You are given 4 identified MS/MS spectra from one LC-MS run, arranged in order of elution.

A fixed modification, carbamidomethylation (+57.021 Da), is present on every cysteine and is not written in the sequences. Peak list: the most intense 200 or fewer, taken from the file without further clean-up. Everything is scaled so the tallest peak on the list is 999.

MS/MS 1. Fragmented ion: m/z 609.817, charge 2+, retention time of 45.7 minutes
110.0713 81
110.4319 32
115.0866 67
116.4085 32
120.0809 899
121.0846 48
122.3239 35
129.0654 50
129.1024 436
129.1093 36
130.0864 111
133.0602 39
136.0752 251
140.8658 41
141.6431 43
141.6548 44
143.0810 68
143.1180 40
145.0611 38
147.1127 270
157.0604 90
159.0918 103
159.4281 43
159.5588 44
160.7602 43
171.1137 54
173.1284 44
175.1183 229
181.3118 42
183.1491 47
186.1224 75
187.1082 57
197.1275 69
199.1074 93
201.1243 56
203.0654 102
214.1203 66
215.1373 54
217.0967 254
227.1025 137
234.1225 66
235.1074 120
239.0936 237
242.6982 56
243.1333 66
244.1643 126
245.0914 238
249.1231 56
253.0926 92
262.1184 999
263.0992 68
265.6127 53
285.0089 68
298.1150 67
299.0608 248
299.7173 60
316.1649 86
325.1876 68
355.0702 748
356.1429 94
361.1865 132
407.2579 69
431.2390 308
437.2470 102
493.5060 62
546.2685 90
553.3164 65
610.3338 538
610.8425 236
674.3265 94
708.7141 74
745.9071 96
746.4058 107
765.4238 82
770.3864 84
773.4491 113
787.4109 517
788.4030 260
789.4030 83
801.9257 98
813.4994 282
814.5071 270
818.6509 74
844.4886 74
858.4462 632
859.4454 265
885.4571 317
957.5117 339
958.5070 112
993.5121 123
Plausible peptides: {"FNVALQDHFK": "99%"}
From protein: Adaptin ear-binding coat-associated protein 2 (NECAP2, Q9NVZ3); Organism: Homo sapiens
Interpreted peaks:
110.0713 → immonium H
120.0809 → immonium F
121.0846 → immonium F 13C
129.1024 → y1-H2O+
130.0864 → y1-NH3+
143.1180 → int(VA-CO)
147.1127 → y1+
171.1137 → int(VA)
186.1224 → int(NV-CO)
214.1203 → int(NV)
234.1225 → a2+
245.0914 → b2-NH3+
253.0926 → int(DH)
262.1184 → b2+
361.1865 → b3+
431.2390 → y3+
546.2685 → y4+
674.3265 → y5+
770.3864 → b7-H2O+
787.4109 → y6+
788.4030 → b7+
789.4030 → b7+ 13C
858.4462 → y7+
859.4454 → y7+ 13C
957.5117 → y8+
958.5070 → y8+ 13C

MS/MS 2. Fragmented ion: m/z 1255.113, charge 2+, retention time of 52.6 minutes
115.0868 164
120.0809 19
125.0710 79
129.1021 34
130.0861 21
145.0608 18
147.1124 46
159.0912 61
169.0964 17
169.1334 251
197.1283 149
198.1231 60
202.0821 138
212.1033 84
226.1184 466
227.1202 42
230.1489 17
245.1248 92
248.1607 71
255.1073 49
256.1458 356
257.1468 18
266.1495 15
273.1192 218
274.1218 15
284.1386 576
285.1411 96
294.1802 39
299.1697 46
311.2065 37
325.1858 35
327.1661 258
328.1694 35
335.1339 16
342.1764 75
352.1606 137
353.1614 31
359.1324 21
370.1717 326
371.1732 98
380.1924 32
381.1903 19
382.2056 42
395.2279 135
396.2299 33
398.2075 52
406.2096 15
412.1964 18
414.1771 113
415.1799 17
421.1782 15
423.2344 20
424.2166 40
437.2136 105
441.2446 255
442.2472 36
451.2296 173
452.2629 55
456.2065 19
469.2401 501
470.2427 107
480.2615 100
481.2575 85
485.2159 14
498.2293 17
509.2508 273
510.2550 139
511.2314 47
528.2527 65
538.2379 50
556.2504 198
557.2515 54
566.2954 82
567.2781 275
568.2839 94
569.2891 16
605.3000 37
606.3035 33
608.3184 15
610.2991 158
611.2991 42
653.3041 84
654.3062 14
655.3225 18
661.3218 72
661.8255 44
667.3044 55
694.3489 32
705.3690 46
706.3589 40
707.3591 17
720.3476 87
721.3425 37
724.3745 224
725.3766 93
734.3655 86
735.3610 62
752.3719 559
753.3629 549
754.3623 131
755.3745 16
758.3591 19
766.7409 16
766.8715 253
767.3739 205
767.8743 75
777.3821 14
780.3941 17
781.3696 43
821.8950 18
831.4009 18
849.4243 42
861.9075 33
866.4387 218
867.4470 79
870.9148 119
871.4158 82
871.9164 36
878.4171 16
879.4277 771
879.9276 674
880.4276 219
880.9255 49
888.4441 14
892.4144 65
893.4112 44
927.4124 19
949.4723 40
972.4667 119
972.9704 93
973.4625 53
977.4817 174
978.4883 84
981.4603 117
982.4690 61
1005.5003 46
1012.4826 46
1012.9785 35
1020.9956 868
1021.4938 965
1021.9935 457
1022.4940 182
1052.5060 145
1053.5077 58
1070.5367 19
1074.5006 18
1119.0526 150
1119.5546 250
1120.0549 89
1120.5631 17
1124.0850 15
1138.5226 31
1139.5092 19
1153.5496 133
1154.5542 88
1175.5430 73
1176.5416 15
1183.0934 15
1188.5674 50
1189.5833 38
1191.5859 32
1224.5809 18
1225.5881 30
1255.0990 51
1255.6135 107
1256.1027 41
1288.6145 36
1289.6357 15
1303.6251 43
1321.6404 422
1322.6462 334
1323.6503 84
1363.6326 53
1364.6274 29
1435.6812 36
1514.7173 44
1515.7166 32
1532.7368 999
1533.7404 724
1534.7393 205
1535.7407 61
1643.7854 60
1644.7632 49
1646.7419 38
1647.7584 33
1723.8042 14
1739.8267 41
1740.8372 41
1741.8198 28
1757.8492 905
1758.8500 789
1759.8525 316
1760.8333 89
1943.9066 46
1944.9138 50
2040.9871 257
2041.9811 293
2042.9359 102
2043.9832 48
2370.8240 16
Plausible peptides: {"SGGAPVPWPQPNPATADIWGDFTK": "99%"}
From protein: Adaptin ear-binding coat-associated protein 2 (NECAP2, Q9NVZ3); Organism: Homo sapiens
Interpreted peaks:
120.0809 → immonium F
129.1021 → y1-H2O+
130.0861 → y1-NH3+
145.0608 → b2+
147.1124 → y1+
159.0912 → immonium W
169.0964 → int(AP)
169.1334 → int(PV-CO)
197.1283 → int(PV)
198.1231 → int(PQ-CO)
202.0821 → b3+
212.1033 → int(PN)
226.1184 → int(PQ)
227.1202 → int(PQ) 13C
230.1489 → y2-H2O+
245.1248 → a4+
248.1607 → y2+
255.1073 → b4-H2O+
256.1458 → int(PW-CO)
257.1468 → int(PW-CO) 13C
273.1192 → b4+
274.1218 → b4+ 13C
284.1386 → int(PW)
285.1411 → int(PW) 13C
294.1802 → int(PVP)
325.1858 → int(GAPV)
342.1764 → a5+
352.1606 → b5-H2O+
353.1614 → b5-H2O+ 13C
359.1324 → int(WGD)
370.1717 → b5+
371.1732 → b5+ 13C
380.1924 → int(PNPA)
381.1903 → int(PWP)
395.2279 → y3+
396.2299 → y3+ 13C
412.1964 → int(WPQ)
437.2136 → int(PQPN)
441.2446 → a6+
442.2472 → a6+ 13C
451.2296 → b6-H2O+
456.2065 → int(PATAD)
469.2401 → b6+
470.2427 → b6+ 13C
480.2615 → int(PVPW)
509.2508 → int(PWPQ)
510.2550 → int(PWPQ) 13C
566.2954 → b7+
567.2781 → y5+
568.2839 → y5+ 13C
569.2891 → int(PATADI)
605.3000 → int(PQPNPA)
606.3035 → int(PWPQP)
661.3218 → y12++
661.8255 → y12++ 13C
705.3690 → int(PVPWPQ)
720.3476 → int(PWPQPN)
724.3745 → a8+
725.3766 → a8+ 13C
734.3655 → b8-H2O+
752.3719 → b8+
753.3629 → y6+
754.3623 → y6+ 13C
758.3591 → y14-NH3++
766.8715 → y14++
767.3739 → y14++ 13C
767.8743 → y14++ 13C2
821.8950 → y15-H2O++
849.4243 → b9+
866.4387 → y7+
867.4470 → y7+ 13C
870.9148 → y16-NH3++
871.4158 → y16-NH3++ 13C
871.9164 → y16-NH3++ 13C2
879.4277 → y16++
879.9276 → y16++ 13C
880.4276 → y16++ 13C2
880.9255 → y16++ 13C3
972.4667 → y17++
972.9704 → y17++ 13C
977.4817 → b10+
978.4883 → b10+ 13C
981.4603 → y8+
982.4690 → y8+ 13C
1012.4826 → y18-NH3++
1012.9785 → y18-NH3++ 13C
1020.9956 → y18++
1021.4938 → y18++ 13C
1021.9935 → y18++ 13C2
1022.4940 → y18++ 13C3
1052.5060 → y9+
1053.5077 → y9+ 13C
1070.5367 → y19++
1119.0526 → y20++
1119.5546 → y20++ 13C
1120.0549 → y20++ 13C2
1120.5631 → y20++ 13C3
1153.5496 → y10+
1154.5542 → y10+ 13C
1183.0934 → y22++
1188.5674 → b12+
1224.5809 → y11+
1303.6251 → y12-H2O+
1321.6404 → y12+
1322.6462 → y12+ 13C
1323.6503 → y12+ 13C2
1435.6812 → y13+
1514.7173 → y14-H2O+
1515.7166 → y14-H2O+ 13C
1532.7368 → y14+
1533.7404 → y14+ 13C
1534.7393 → y14+ 13C2
1535.7407 → y14+ 13C3
1643.7854 → b17+
1739.8267 → b18-NH3+
1740.8372 → b18-NH3+ 13C
1757.8492 → y16+
1758.8500 → y16+ 13C
1759.8525 → y16+ 13C2
2040.9871 → y18+
2041.9811 → y18+ 13C

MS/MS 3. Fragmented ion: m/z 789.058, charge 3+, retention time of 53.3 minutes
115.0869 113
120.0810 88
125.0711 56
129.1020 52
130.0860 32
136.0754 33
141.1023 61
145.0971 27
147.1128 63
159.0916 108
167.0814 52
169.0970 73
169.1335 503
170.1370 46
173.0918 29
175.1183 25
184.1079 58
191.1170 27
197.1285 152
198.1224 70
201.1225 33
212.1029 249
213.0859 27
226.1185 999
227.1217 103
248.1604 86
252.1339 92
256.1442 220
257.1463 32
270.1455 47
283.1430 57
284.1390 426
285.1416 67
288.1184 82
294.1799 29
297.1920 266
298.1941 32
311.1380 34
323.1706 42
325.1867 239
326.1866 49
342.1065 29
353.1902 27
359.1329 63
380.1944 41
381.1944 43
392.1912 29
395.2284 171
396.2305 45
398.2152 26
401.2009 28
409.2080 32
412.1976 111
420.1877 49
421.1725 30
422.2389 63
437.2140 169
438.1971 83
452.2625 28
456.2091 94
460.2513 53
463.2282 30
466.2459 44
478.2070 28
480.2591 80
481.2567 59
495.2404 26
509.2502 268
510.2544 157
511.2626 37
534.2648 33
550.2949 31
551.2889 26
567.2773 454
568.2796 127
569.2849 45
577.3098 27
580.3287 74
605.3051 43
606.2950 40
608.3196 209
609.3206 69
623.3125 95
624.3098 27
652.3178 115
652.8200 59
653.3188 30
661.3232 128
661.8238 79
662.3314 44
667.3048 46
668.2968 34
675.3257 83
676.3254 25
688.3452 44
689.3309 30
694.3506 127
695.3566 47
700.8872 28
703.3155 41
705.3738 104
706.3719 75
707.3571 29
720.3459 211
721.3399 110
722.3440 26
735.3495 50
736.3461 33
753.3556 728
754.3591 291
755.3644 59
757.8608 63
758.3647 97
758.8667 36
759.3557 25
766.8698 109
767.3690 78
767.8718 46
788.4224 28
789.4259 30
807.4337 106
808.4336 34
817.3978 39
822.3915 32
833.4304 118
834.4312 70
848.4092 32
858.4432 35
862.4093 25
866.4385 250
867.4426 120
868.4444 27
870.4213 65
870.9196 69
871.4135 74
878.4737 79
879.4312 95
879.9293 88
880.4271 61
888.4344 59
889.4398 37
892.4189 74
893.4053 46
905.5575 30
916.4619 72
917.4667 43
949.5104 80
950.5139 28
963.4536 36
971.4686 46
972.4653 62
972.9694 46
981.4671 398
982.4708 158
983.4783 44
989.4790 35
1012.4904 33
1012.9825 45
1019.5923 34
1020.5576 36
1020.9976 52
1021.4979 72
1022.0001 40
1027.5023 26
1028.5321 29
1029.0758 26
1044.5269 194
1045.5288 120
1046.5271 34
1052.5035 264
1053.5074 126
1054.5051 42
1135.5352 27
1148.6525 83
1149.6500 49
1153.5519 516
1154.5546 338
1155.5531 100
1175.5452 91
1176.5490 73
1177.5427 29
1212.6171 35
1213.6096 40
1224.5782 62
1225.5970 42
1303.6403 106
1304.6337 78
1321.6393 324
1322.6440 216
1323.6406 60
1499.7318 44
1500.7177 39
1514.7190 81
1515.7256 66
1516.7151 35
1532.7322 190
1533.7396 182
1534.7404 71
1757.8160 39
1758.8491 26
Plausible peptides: {"GAPVPWPQPNPATADIWGDFTK": "99%"}
From protein: Adaptin ear-binding coat-associated protein 2 (NECAP2, Q9NVZ3); Organism: Homo sapiens
Interpreted peaks:
120.0810 → immonium F
129.1020 → y1-H2O+
130.0860 → y1-NH3+
141.1023 → int(AP-CO)
145.0971 → int(AT-CO)
147.1128 → y1+
159.0916 → immonium W
169.0970 → int(AP)
169.1335 → int(PV-CO)
170.1370 → int(PV-CO) 13C
173.0918 → int(AT)
184.1079 → int(PN-CO)
197.1285 → int(PV)
198.1224 → a3+
212.1029 → int(PN)
226.1185 → b3+
227.1217 → b3+ 13C
248.1604 → y2+
252.1339 → int(PAT-H2O)
270.1455 → int(PAT)
284.1390 → y5++
288.1184 → int(TAD)
294.1799 → int(PVP)
297.1920 → a4+
298.1941 → a4+ 13C
323.1706 → int(PQP)
325.1867 → b4+
326.1866 → b4+ 13C
359.1329 → int(WGD)
380.1944 → int(PNPA)
381.1944 → int(PWP)
395.2284 → y3+
396.2305 → y3+ 13C
401.2009 → int(TADI)
412.1976 → int(WPQ)
421.1725 → int(GDFT)
422.2389 → b5+
437.2140 → int(PQPN)
456.2091 → int(PATAD)
480.2591 → int(PVPW)
509.2502 → int(PWPQ)
510.2544 → int(PWPQ) 13C
511.2626 → int(PWPQ) 13C2
534.2648 → int(PQPNP)
567.2773 → y5+
568.2796 → y5+ 13C
569.2849 → y5+ 13C2
577.3098 → int(PVPWP)
605.3051 → int(PQPNPA)
608.3196 → b6+
609.3206 → b6+ 13C
652.3178 → y12-H2O++
652.8200 → y12-H2O++ 13C
653.3188 → y12-H2O++ 13C2
661.3232 → y12++
661.8238 → y12++ 13C
662.3314 → y12++ 13C2
705.3738 → b7+
706.3719 → b7+ 13C
720.3459 → int(PWPQPN)
735.3495 → y6-H2O+
736.3461 → y6-H2O+ 13C
753.3556 → y6+
754.3591 → y6+ 13C
755.3644 → y6+ 13C2
757.8608 → y14-H2O++
758.3647 → y14-NH3++
758.8667 → y14-NH3++ 13C
766.8698 → y14++
767.3690 → y14++ 13C
767.8718 → y14++ 13C2
822.3915 → y15-NH3++
833.4304 → b8+
834.4312 → b8+ 13C
866.4385 → y7+
867.4426 → y7+ 13C
868.4444 → y7+ 13C2
870.4213 → y16-H2O++
870.9196 → y16-H2O++ 13C
871.4135 → y16-H2O++ 13C2
879.4312 → y16++
879.9293 → y16++ 13C
880.4271 → y16++ 13C2
963.4536 → y8-H2O+
972.4653 → y17++
972.9694 → y17++ 13C
981.4671 → y8+
982.4708 → y8+ 13C
983.4783 → y8+ 13C2
1012.4904 → y18-NH3++
1020.9976 → y18++
1021.4979 → y18++ 13C
1022.0001 → y18++ 13C2
1027.5023 → b10-NH3+
1044.5269 → b10+
1045.5288 → b10+ 13C
1046.5271 → b10+ 13C2
1052.5035 → y9+
1053.5074 → y9+ 13C
1054.5051 → y9+ 13C2
1135.5352 → y10-H2O+
1153.5519 → y10+
1154.5546 → y10+ 13C
1155.5531 → y10+ 13C2
1212.6171 → b12+
1224.5782 → y11+
1303.6403 → y12-H2O+
1304.6337 → y12-H2O+ 13C
1321.6393 → y12+
1322.6440 → y12+ 13C
1323.6406 → y12+ 13C2
1499.7318 → b15+
1514.7190 → y14-H2O+
1515.7256 → y14-H2O+ 13C
1532.7322 → y14+
1533.7396 → y14+ 13C
1534.7404 → y14+ 13C2

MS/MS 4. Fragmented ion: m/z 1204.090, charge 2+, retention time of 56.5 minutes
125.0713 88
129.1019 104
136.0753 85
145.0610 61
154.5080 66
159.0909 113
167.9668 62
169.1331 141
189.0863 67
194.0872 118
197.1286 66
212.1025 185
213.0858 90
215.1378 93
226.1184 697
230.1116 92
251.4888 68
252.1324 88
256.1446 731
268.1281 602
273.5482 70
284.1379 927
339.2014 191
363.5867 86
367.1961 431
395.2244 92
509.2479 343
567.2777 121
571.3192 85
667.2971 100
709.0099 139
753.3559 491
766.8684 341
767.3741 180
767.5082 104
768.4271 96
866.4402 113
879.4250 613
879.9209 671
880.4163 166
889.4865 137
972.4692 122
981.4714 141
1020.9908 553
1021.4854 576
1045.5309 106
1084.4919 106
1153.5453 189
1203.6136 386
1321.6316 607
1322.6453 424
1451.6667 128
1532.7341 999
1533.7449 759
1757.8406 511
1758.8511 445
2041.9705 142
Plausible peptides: {"(ac)-GAPVPWPQPNPATADIWGDFTK": "99%"}
From protein: Adaptin ear-binding coat-associated protein 2 (NECAP2, Q9NVZ3); Organism: Homo sapiens
Interpreted peaks:
129.1019 → y1-H2O+
159.0909 → immonium W
169.1331 → int(PV-CO)
197.1286 → int(PV)
212.1025 → int(PN)
226.1184 → int(PQ)
256.1446 → int(PW-CO)
268.1281 → b3+
284.1379 → int(PW)
339.2014 → a4+
367.1961 → b4+
395.2244 → y3+
509.2479 → int(PWPQ)
567.2777 → y5+
753.3559 → y6+
766.8684 → y14++
767.3741 → y14++ 13C
866.4402 → y7+
879.4250 → y16++
879.9209 → y16++ 13C
880.4163 → y16++ 13C2
972.4692 → y17++
981.4714 → y8+
1020.9908 → y18++
1021.4854 → y18++ 13C
1153.5453 → y10+
1321.6316 → y12+
1322.6453 → y12+ 13C
1532.7341 → y14+
1533.7449 → y14+ 13C
1757.8406 → y16+
1758.8511 → y16+ 13C

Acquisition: Species sampled: Homo sapiens. For these spectra the fragmentation method was HCD.